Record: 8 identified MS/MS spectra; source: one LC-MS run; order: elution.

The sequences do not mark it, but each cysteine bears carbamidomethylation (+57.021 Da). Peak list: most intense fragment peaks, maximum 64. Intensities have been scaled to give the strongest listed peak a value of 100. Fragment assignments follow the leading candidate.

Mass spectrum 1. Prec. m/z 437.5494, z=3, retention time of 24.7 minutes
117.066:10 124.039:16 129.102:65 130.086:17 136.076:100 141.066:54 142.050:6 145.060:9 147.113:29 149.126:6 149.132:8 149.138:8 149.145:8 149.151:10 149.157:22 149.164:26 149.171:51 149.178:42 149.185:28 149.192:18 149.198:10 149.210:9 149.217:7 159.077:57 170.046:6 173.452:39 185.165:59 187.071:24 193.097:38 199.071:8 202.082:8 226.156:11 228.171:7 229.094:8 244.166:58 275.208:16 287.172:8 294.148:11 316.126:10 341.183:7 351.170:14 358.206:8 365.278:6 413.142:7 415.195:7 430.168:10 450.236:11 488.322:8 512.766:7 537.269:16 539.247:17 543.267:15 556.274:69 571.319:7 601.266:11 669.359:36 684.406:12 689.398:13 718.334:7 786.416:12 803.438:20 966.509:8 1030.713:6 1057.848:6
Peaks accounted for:
ion	m/z
y1	147.113
y2	275.208
y4	488.322
y6	689.398
y7	803.438
y8	966.509
b2	187.071
y1-H2O	129.102
y1-NH3	130.086
y7-NH3	786.416
a2	159.077
NSN internal	316.126
SNNV internal	415.195
NSNN internal	430.168
immonium Y	136.076
Candidate: GETGYNSNNVKK
Probability: 0.99
Alternatives: n/a
Theoretical neutral mass: 1309.6262 Da | Bond coverage: 7 of 11 | Species: Fusobacterium nucleatum

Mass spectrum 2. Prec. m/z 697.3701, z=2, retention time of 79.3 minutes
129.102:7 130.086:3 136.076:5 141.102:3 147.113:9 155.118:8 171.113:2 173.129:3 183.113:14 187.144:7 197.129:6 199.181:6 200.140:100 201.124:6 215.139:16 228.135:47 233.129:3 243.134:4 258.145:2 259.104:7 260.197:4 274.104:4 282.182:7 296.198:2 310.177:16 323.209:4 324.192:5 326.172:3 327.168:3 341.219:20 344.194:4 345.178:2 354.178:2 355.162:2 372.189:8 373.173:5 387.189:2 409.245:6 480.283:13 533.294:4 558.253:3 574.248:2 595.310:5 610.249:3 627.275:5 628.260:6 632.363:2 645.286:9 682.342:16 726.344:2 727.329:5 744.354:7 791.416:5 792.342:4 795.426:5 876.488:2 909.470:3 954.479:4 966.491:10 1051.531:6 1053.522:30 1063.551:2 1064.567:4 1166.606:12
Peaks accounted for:
ion	m/z
y1	147.113
y2	310.177
y3	409.245
y4	480.283
y5	595.310
y6	682.342
y7	795.426
y8	909.470
y9	966.491
y10	1053.522
y11	1166.606
b2	228.135
b3	341.219
y1-H2O	129.102
y1-NH3	130.086
b3-H2O	323.209
b3-NH3	324.192
a2	200.140
AV internal	171.113
IS-CO internal	173.129
IS-H2O internal	183.113
IS internal	201.124
ISG internal	258.145
SGN internal	259.104
SDA internal	274.104
ISGN internal	372.189
SDAV internal	373.173
ISDA internal	387.189
immonium Y	136.076
Candidate: NLISGNISDAVYK
Probability: 0.99
Alternatives: n/a
Theoretical neutral mass: 1392.7249 Da | Bond coverage: 11 of 12 | Species: Fusobacterium nucleatum

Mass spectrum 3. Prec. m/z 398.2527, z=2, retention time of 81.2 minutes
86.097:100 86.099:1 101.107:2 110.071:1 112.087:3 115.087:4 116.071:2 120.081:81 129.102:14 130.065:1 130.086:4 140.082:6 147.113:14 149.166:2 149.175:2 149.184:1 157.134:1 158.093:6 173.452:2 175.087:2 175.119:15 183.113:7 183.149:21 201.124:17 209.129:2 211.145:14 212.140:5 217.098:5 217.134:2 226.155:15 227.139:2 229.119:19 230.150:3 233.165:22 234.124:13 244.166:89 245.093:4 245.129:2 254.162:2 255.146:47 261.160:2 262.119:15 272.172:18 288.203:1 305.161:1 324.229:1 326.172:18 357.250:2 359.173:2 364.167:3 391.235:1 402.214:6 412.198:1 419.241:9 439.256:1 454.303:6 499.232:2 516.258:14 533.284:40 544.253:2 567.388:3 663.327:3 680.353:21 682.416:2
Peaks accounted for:
ion	m/z
y1	147.113
y2	244.166
y3	357.250
y4	454.303
y5	567.388
y6	682.416
b2	229.119
b4	439.256
y1-H2O	129.102
y1-NH3	130.086
y2-H2O	226.155
y2-NH3	227.139
a2	201.124
LPI internal	324.229
DLP internal	326.172
immonium L/I	86.097
immonium K	101.107
Candidate: IDLPIPK
Probability: 0.99
Alternatives: n/a
Theoretical neutral mass: 794.4902 Da | Bond coverage: 6 of 6 | Species: Fusobacterium nucleatum

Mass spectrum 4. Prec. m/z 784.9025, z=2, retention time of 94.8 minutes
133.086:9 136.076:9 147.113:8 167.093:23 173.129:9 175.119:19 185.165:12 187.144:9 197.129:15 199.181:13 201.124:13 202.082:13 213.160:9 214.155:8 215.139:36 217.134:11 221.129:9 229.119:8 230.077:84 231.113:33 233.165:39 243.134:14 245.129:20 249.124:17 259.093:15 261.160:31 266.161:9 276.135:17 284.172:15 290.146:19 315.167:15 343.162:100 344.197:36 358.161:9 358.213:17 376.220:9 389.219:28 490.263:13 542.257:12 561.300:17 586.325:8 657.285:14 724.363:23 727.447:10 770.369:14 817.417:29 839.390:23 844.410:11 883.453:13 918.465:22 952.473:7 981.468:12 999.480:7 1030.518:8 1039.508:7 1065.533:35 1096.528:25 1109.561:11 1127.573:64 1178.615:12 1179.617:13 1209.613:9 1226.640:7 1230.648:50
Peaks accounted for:
ion	m/z
y1	147.113
y2	284.172
y4	542.257
y5	657.285
y6	770.369
y7	883.453
y8	1030.518
y9	1127.573
y10	1226.640
b2	230.077
b3	343.162
y2-H2O	266.161
y9-H2O	1109.561
y10-NH3	1209.613
a2	202.082
a3	315.167
VPF internal	344.197
IDE internal	358.161
PFI internal	358.213
PFIID internal	586.325
Candidate: NDIVPFIIDEEHK
Probability: 0.99
Alternatives: n/a
Theoretical neutral mass: 1567.7882 Da | Bond coverage: 10 of 12 | Species: Fusobacterium nucleatum
Probably mixed in: FTLIGSLNYANTGAK (2+, m/z 785.41): b2 249.124, y4 376.220, y5 490.263, y6 561.300, y7 724.363

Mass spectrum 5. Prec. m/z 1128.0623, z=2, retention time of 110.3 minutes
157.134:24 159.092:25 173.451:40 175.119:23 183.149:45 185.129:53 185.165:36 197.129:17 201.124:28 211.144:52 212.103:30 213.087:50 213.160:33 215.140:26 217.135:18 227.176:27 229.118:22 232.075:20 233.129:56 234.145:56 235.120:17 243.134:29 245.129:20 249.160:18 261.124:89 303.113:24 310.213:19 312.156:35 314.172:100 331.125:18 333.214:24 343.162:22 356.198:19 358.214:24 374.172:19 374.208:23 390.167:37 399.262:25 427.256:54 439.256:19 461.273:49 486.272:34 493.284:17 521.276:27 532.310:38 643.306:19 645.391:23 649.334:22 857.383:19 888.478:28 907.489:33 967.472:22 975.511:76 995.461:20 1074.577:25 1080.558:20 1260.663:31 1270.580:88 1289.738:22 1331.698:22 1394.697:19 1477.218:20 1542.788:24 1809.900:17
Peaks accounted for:
ion	m/z
y2	234.145
y3	333.214
y5	461.273
y6	532.310
y7	645.391
y10	888.478
y11	975.511
y12	1074.577
y13	1260.663
y14	1331.698
b2	261.124
b3	374.208
b4	521.276
b5	649.334
b9	995.461
y17-CH4SO	1542.788
b3-H2O	356.198
a2	233.129
a4	493.284
a9	967.472
ELA internal	314.172
SGGE internal	331.125
PIF internal	358.214
PIFQ internal	486.272
immonium W	159.092
Candidate: YPIFQGAM(ox)AWVSGGELAGAVSK
Probability: 0.99
Alternatives: n/a
Theoretical neutral mass: 2254.1092 Da | Bond coverage: 14 of 21 | Species: Fusobacterium nucleatum

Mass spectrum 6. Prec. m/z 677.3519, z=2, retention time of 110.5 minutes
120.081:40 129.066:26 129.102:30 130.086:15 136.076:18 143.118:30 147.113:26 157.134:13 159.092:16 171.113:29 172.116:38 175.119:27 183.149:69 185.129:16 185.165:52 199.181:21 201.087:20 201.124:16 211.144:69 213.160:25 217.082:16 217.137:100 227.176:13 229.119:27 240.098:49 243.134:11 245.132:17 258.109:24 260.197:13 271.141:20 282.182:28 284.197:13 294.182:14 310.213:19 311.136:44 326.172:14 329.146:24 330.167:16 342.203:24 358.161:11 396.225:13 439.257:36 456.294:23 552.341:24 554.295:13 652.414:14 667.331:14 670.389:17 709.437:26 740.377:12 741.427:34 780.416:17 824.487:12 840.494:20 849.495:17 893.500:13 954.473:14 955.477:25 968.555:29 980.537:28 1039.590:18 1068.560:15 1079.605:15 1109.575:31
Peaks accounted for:
ion	m/z
y1	147.113
y2	260.197
y5	667.331
y6	780.416
y7	893.500
y9	1109.575
b2	245.132
y1-H2O	129.102
y1-NH3	130.086
a2	217.137
immonium Y	136.076
Candidate: MLSEILDEYIK
Probability: 0.99
Alternatives: n/a
Theoretical neutral mass: 1352.6898 Da | Bond coverage: 6 of 10 | Species: Fusobacterium nucleatum

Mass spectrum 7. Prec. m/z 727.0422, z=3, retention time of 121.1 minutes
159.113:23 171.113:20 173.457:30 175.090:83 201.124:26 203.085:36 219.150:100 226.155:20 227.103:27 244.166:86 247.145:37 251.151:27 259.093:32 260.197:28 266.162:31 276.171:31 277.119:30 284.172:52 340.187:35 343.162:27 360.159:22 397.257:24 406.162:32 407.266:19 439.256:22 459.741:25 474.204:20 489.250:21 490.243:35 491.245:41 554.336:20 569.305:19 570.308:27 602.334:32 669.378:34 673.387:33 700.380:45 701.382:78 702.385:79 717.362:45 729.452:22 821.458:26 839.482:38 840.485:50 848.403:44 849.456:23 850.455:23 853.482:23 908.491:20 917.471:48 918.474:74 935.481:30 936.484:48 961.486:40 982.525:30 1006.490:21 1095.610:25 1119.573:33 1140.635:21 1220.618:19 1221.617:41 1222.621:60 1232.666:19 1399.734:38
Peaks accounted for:
ion	m/z
y2	244.166
y4	489.250
y5	602.334
y6	717.362
y7	848.403
y8	961.486
y12	1399.734
b2	247.145
b8	1006.490
b9	1119.573
y2-H2O	226.155
a2	219.150
PEI internal	340.187
DIN internal	343.162
LMD internal	360.159
FEE internal	406.162
PEIV internal	439.256
MDIN internal	474.204
Candidate: VFEEFKPEIVLMDINMPK
Probability: 0.99
Alternatives: n/a
Theoretical neutral mass: 2178.1105 Da | Bond coverage: 10 of 17 | Species: Fusobacterium nucleatum
Probably mixed in: AMTSEEALNHLEGLEFFIK (3+, m/z 727.03): b2 203.085, y2 260.197, y3 407.266, y4 554.336, y7 853.482, y8 982.525, y9 1095.610, y10 1232.666

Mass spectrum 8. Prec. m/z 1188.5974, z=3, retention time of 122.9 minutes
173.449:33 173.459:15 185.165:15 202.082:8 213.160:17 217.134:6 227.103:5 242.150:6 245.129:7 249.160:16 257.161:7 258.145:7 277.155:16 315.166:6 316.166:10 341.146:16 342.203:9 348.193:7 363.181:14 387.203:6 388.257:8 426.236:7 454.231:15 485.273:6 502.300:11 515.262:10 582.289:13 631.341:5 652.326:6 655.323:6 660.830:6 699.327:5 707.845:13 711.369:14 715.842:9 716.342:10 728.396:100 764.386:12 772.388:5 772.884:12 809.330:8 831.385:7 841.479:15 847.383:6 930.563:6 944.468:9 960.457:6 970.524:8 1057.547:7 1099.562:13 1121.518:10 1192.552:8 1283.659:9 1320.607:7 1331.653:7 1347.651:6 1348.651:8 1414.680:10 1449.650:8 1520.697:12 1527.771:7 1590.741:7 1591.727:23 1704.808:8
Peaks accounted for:
ion	m/z
y3	388.257
y4	502.300
y5	631.341
y6	728.396
y7	841.479
y8	970.524
y9	1099.562
y11	1347.651
b2	277.155
b3	348.193
b7	831.385
b8	944.468
b9	1057.547
b12	1414.680
b12++	707.845
b13	1527.771
b13++	764.386
y2-H2O	257.161
y2-NH3	258.145
y4-NH3	485.273
y6-NH3	711.369
y11-CH4SO	1283.659
b12-NH3++	699.327
a2	249.160
LV-CO internal	185.165
SN internal	202.082
LV internal	213.160
PE internal	227.103
QL internal	242.150
SNI internal	315.166
PEN internal	341.146
LPEN internal	454.231
PENLQ internal	582.289
y11 13C	1348.651
Candidate: YLAMTNHILNDQLYLVSNITM(ox)EELPENLQK
Probability: 0.99
Alternatives: n/a
Theoretical neutral mass: 3562.7688 Da | Bond coverage: 15 of 29 | Species: Fusobacterium nucleatum

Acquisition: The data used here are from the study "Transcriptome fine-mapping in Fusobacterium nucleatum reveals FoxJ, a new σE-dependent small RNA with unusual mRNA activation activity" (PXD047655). Source species: Fusobacterium nucleatum subsp. nucleatum ATCC 23726. Enzyme used for proteolysis: trypsin. Instrument and fragmentation method: Orbitrap Fusion, HCD.